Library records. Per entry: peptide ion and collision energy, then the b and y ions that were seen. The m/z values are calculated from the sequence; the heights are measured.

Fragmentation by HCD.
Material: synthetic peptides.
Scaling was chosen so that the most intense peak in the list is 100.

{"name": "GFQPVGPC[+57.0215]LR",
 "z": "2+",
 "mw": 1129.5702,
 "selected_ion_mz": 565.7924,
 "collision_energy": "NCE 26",
 "ions": [[175.119, 1, "y1"], [205.097, 13, "b2"], [288.203, 1, "y2"], [301.658, 1, "y5^2+"], [333.156, 12, "b3"], [351.192, 2, "y6^2+"], [399.718, 20, "y7^2+"], [430.208, 1, "b4"], [448.234, 1, "y3"], [463.747, 4, "y8^2+"], [529.277, 1, "b5"], [545.286, 6, "y4"], [586.298, 1, "b6"], [602.308, 18, "y5"], [701.376, 4, "y6"], [798.429, 100, "y7"], [926.488, 2, "y8"]]}

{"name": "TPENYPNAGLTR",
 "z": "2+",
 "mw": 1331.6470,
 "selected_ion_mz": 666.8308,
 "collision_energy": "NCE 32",
 "ions": [[175.119, 5, "y1"], [199.108, 14, "b2"], [276.167, 3, "y2"], [328.150, 7, "b3"], [364.706, 5, "y7^2+"], [389.251, 1, "y3"], [442.193, 12, "b4"], [517.309, 4, "y5"], [605.257, 8, "b5"], [616.307, 19, "y11^2+"], [631.352, 7, "y6"], [728.405, 100, "y7"], [891.468, 20, "y8"], [1005.511, 26, "y9"], [1057.495, 1, "b10"], [1134.554, 17, "y10"], [1231.607, 1, "y11"]]}

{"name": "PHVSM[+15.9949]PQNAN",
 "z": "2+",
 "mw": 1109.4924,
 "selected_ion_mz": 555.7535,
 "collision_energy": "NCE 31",
 "ions": [[133.061, 46, "y1"], [204.098, 24, "y2"], [235.119, 59, "b2"], [284.631, 2, "b5^2+"], [318.141, 9, "y3"], [334.187, 17, "b3"], [397.187, 17, "b7^2+"], [421.219, 14, "b4"], [446.199, 13, "y4"], [454.208, 59, "b8^2+"], [489.727, 62, "b9^2+"], [507.227, 2, "y9^2+"], [543.252, 43, "y5"], [568.255, 100, "b5"], [665.308, 4, "b6"], [793.366, 33, "b7"], [907.409, 25, "b8"], [978.446, 19, "b9"]]}

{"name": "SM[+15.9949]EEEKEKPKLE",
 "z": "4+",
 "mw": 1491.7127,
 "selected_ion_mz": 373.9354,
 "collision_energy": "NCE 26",
 "ions": [[148.060, 72, "y1"], [235.075, 30, "b2"], [243.650, 48, "y4^2+"], [261.145, 15, "y2"], [334.194, 24, "y8^3+"], [364.117, 13, "b3"], [372.219, 5, "y6^2+"], [377.208, 5, "y9^3+"], [389.239, 19, "y3"], [420.222, 18, "y10^3+"], [436.266, 12, "y7^2+"], [449.227, 10, "b11^3+"], [469.234, 30, "y11^3+"], [486.292, 100, "y4"], [493.160, 8, "b4"], [500.787, 14, "y8^2+"], [565.309, 32, "y9^2+"], [614.387, 10, "y5"], [616.795, 4, "b10^2+"], [629.830, 14, "y10^2+"], [743.430, 7, "y6"]]}

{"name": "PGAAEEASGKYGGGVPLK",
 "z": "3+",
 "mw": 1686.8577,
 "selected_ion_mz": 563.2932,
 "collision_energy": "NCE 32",
 "ions": [[147.113, 50, "y1"], [155.081, 50, "b2"], [226.119, 38, "b3"], [260.197, 12, "y2"], [297.156, 20, "b4"], [357.250, 100, "y3"], [426.198, 26, "b5"], [531.249, 10, "b11^2+"], [555.241, 12, "b6"], [567.319, 15, "y12^2+"], [570.361, 10, "y6"], [626.278, 11, "b7"], [627.382, 50, "y7"], [631.841, 17, "y13^2+"], [666.315, 20, "b15^2+"], [696.362, 12, "y14^2+"], [731.880, 16, "y15^2+"], [767.399, 23, "y16^2+"], [790.446, 45, "y8"], [795.910, 71, "y17^2+"], [898.427, 7, "b10"], [1062.594, 12, "y11"], [1133.631, 8, "y12"]]}

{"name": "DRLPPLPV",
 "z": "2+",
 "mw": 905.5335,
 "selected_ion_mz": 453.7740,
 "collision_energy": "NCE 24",
 "ions": [[118.086, 1, "y1"], [215.139, 87, "y2"], [241.640, 3, "b4^2+"], [272.135, 1, "b2"], [290.166, 4, "b5^2+"], [328.223, 1, "y3"], [346.708, 1, "b6^2+"], [385.219, 3, "b3"], [395.235, 2, "b7^2+"], [425.276, 1, "y4"], [482.272, 1, "b4"], [522.329, 1, "y5"], [579.325, 1, "b5"], [692.409, 100, "b6"]]}